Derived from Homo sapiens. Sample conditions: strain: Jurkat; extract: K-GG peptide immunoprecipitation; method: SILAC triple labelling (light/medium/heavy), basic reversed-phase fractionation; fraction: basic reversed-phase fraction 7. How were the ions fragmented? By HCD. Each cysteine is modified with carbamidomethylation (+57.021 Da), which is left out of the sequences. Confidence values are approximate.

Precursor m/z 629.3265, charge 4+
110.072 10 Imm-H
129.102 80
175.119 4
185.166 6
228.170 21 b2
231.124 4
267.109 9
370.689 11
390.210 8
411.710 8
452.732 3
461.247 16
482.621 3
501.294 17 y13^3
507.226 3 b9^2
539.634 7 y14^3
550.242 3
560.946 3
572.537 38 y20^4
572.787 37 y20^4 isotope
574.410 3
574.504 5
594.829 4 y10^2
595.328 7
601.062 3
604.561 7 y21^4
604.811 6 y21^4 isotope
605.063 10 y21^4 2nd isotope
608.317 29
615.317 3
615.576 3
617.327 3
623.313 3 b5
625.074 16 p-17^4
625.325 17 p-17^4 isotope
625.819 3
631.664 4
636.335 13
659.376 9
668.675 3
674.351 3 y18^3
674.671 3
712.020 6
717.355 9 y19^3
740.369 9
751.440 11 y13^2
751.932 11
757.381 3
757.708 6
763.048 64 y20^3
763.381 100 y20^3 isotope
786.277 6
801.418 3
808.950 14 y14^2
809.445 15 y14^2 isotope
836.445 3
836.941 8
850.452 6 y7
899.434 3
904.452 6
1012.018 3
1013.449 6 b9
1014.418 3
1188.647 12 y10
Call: VKHEESGMDGKKPQLKFASQRN - high, 90%
PTMs: none; Explained intensity: 58%; Stretches of unproven order: S6-M8, G10-K12, P13-L15, K16-N22